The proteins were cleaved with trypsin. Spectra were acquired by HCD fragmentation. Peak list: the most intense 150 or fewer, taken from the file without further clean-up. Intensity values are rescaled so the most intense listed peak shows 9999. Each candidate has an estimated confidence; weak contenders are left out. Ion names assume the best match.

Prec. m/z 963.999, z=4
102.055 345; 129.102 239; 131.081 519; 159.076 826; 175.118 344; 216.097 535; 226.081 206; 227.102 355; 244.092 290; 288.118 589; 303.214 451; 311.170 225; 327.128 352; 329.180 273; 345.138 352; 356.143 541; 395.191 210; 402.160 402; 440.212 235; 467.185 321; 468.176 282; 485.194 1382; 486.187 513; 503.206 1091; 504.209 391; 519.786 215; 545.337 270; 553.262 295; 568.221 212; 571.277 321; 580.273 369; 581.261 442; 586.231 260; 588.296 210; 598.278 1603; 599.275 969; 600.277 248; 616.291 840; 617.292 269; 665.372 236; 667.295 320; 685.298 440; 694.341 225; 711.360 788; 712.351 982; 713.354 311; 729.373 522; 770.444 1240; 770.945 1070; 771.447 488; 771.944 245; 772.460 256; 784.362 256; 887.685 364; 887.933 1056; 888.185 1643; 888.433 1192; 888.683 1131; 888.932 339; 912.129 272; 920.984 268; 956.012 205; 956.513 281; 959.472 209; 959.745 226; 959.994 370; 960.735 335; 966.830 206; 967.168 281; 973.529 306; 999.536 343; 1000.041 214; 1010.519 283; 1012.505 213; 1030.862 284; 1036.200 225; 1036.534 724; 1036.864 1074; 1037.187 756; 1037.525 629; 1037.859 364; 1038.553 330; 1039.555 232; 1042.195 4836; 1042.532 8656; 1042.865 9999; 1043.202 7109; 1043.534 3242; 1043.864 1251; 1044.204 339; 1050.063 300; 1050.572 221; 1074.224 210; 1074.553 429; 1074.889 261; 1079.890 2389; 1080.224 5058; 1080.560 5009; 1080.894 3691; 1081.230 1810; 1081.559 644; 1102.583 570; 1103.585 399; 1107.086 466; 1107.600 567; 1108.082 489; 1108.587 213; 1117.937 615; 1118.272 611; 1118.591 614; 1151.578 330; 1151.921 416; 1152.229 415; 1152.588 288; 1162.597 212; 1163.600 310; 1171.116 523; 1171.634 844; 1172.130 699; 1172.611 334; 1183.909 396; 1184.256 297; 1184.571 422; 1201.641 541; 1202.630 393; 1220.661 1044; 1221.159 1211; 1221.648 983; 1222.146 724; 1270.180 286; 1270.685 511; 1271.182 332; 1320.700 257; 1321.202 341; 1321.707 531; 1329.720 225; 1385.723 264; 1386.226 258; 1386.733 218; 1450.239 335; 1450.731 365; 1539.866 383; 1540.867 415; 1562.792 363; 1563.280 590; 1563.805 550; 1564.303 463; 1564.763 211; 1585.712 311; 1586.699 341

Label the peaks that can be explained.
175.118: y(1)+
545.337: y(5)+
772.460: y(7)+
973.529: y(9)+
1102.583: y(10)+
1201.641: y(11)+
1329.720: y(12)+
665.372: y(12)++
1539.866: y(14)+
770.444: y(14)++
956.012: y(18)++
999.536: y(19)++
1050.063: y(20)++
1107.086: y(21)++
1171.116: y(22)++
1220.661: y(23)++
1270.180: y(24)++
1320.700: y(25)++
966.830: y(27)+++
1562.792: y(29)++
1042.195: y(29)+++
1079.890: y(30)+++
159.076: b(2)+
288.118: b(3)+
402.160: b(4)+
503.206: b(5)+
616.291: b(6)+
729.373: b(7)+
956.513: y(9)-NH3+
1162.597: y(22)-NH3++
485.194: b(5)-H2O+
486.187: b(5)-NH3+
598.278: b(6)-H2O+
711.360: b(7)-H2O+
712.351: b(7)-NH3+
131.081: a(2)+
588.296: a(6)+
959.472: parent-H2O++++
959.745: parent-NH3++++
216.097: int. NT
226.081: int. EN-H2O
227.102: int. PE
244.092: int. EN
311.170: int. NTI-H2O
327.128: int. ENT-H2O
329.180: int. NTI
345.138: int. ENT
356.143: int. PEE
586.231: int. PEEET
685.298: int. PEEETV
102.055: immonium E
504.209: b(5)+ M+1
617.292: b(6)+ M+1
713.354: b(7)-NH3+ M+1
770.945: y(14)++ M+1
771.447: y(14)++ M+2
771.944: y(14)++ M+3
959.994: parent-NH3++++ M+1
967.168: y(27)+++ M+1
1000.041: y(19)++ M+1
1042.532: y(29)+++ M+1
1042.865: y(29)+++ M+2
1043.202: y(29)+++ M+3
1050.572: y(20)++ M+1
1080.224: y(30)+++ M+1
1080.560: y(30)+++ M+2
1080.894: y(30)+++ M+3
1103.585: y(10)+ M+1
1221.159: y(23)++ M+1
1270.685: y(24)++ M+1
1271.182: y(24)++ M+2
1321.202: y(25)++ M+1
1321.707: y(25)++ M+2
1540.867: y(14)+ M+1
1563.280: y(29)++ M+1

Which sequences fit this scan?
SAENTILPEEETVVQNTSAGKDPLKVENSQVTVAVR
Chance of being right: 99%
Also possible: nothing close

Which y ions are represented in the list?
y1, y5, y7, y9, y10, y11, y12, y14, y18, y19, y20, y21, y22, y23, y24, y25, y27, y29 and y30.

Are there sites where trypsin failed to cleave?
2, namely after K21 and K25.